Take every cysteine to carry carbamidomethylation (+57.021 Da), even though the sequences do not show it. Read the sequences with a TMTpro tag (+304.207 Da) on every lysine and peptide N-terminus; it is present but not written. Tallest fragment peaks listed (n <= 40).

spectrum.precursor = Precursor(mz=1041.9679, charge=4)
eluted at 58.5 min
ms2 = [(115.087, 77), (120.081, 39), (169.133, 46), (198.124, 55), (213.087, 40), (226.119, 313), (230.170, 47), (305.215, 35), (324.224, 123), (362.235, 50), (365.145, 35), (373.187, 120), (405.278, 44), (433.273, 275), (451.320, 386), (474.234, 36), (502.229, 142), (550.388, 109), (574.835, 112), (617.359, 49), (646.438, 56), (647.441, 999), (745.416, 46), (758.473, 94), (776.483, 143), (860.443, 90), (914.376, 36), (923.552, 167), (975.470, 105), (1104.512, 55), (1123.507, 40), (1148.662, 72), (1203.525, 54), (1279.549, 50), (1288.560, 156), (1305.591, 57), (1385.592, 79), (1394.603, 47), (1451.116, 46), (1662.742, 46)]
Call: GAPSQDDESGGIEDSPDRGACST[Phospho]PDMPQFEPVK 75%; GAPSQDDESGGIEDSPDRGACS[Phospho]TPDMPQFEPVK 20%
Protein's organism: Homo sapiens
Observed mass: 4163.842 Da
Peaks accounted for, assuming the first: F immonium (120.081) | PQ-CO internal (198.124) | PD internal (213.087) | PQ internal (226.119) | tag ion (305.215) | y_3²⁺ (324.224) | b_1 (362.235) | PQF internal (373.187) | a_2 (405.278) | b_2 (433.273) | y_1 (451.320) | PQFE internal (502.229) | y_2 (550.388) | y_7²⁺ (574.835) | b_4 (617.359) | y_3 (647.441) | b_5 (745.416) | y_4-H2O (758.473) | y_4 (776.483) | b_6 (860.443) | y_5 (923.552) | b_7 (975.470) | b_8 (1104.512) | b_20²⁺ (1123.507) | y_7 (1148.662) | b_21²⁺ (1203.525) | b_11-NH3 (1288.560) | b_11 (1305.591) | b_25-H3PO4²⁺ (1394.603) | b_14 (1662.742)

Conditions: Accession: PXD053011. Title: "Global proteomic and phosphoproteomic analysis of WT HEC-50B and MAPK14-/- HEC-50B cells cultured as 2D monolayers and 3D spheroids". Sample source (organism): Homo sapiens. Sample details: strain: HEC-50B; material: cells; time: 12 days culture; extract: phosphopeptides (Fe-NTA enrichment); mixed conditions: wild type and MAPK14 knockout, 2D monolayer and 3D spheroid; fraction: 1. Proteolysis was carried out with trypsin. Which instrument and fragmentation? Orbitrap Exploris 480 and HCD.